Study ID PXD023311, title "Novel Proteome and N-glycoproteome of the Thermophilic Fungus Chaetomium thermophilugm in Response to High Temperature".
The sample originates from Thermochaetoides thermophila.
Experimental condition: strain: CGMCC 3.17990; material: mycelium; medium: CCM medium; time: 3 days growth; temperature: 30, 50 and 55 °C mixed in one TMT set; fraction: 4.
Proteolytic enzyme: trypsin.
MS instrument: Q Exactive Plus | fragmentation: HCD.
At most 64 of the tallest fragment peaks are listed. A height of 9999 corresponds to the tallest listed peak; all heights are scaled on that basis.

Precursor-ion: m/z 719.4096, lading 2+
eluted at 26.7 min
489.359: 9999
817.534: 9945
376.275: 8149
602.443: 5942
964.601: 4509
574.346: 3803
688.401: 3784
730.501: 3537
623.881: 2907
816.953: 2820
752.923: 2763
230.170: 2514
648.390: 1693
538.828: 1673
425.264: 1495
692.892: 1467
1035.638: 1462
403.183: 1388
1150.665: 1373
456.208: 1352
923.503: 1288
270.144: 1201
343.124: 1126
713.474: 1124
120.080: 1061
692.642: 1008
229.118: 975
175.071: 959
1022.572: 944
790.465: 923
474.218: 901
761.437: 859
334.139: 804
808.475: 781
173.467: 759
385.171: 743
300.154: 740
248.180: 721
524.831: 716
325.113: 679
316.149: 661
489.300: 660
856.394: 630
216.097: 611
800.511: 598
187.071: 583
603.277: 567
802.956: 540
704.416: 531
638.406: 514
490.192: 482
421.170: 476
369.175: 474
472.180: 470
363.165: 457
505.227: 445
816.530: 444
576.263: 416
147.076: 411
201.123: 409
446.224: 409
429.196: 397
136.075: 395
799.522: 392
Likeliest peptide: SSIDAFSQIIK[TMT6plex] [very high]
PTMs: a TMT 6/10/11-plex tag on K11
Calculated mass: 1436.8078 Da
Bond coverage: 9 of 10
Protein match: ADP/ATP translocase (CTHT_0015330, G0S1Y8)
Assigned peaks:
489.359: 9999 (y(2))
817.534: 9945 (y(5))
376.275: 8149 (y(1))
602.443: 5942 (y(3))
964.601: 4509 (y(6))
574.346: 3803 (?)
688.401: 3784 (?)
730.501: 3537 (y(4))
623.881: 2907 (?)
816.953: 2820 (?)
752.923: 2763 (?)
230.170: 2514 (whole tag)
648.390: 1693 (?)
538.828: 1673 (?)
425.264: 1495 (?)
692.892: 1467 (?)
1035.638: 1462 (y(7))
403.183: 1388 (b(4))
1150.665: 1373 (y(8))
456.208: 1352 (b(5)-H2O)
923.503: 1288 (?)
270.144: 1201 (b(3)-H2O)
343.124: 1126 (?)
713.474: 1124 (y(4)-NH3)
120.080: 1061 (imm. F)
692.642: 1008 (?)
229.118: 975 (internal ID)
175.071: 959 (b(2))
1022.572: 944 (?)
790.465: 923 (?)
474.218: 901 (b(5))
761.437: 859 (?)
334.139: 804 (internal DAF)
808.475: 781 (?)
173.467: 759 (?)
385.171: 743 (b(4)-H2O)
300.154: 740 (internal IDA)
248.180: 721 (?)
524.831: 716 (?)
325.113: 679 (?)
316.149: 661 (internal SID)
489.300: 660 (?)
856.394: 630 (?)
216.097: 611 (internal SQ)
800.511: 598 (y(5)-NH3)
187.071: 583 (internal DA)
603.277: 567 (b(6)-H2O)
802.956: 540 (?)
704.416: 531 (?)
638.406: 514 (?)
490.192: 482 (?)
421.170: 476 (internal DAFS)
369.175: 474 (?)
472.180: 470 (?)
363.165: 457 (internal FSQ)
505.227: 445 (?)
816.530: 444 (?)
576.263: 416 (?)
147.076: 411 (a(2))
201.123: 409 (internal SI)
446.224: 409 (a(5))
429.196: 397 (?)
136.075: 395 (?)
799.522: 392 (y(5)-H2O)